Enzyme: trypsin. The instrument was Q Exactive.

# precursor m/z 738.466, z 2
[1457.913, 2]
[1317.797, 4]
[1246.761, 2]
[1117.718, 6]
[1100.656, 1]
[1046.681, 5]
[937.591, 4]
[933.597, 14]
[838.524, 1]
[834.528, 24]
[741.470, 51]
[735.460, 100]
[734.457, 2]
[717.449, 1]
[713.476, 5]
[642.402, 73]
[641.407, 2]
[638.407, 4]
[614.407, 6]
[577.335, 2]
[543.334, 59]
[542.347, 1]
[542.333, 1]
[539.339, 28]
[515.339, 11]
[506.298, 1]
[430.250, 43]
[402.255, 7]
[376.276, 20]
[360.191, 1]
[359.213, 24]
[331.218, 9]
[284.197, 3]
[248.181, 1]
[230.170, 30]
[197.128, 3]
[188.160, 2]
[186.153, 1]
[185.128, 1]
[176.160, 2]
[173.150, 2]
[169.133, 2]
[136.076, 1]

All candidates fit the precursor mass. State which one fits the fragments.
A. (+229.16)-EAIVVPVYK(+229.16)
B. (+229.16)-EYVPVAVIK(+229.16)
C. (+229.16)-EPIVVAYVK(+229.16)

A - (+229.16)-EAIVVPVYK(+229.16). b and y ion matches: 16 for A, 4 for B and 6 for C.

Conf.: 99%
Fragment ions: immonium Y = 136.076, int(VP-28) = 169.133, int(AI) = 185.128, int(VP) = 197.128, tag ion = 230.170, int(AIV) = 284.197, a1 = 331.218, b1 = 359.213, int(PVY) = 360.191, y1 = 376.276, a2 = 402.255, b2 = 430.250, a3 = 515.339, y2 = 539.339, b3 = 543.334, a4 = 614.407, y3 = 638.407, b4 = 642.402, a5 = 713.476, y4-18 = 717.449, y4 = 735.460, b5 = 741.470, y5 = 834.528, b6 = 838.524, y6 = 933.597, b7 = 937.591, y7 = 1046.681, b8 = 1100.656, y8 = 1117.718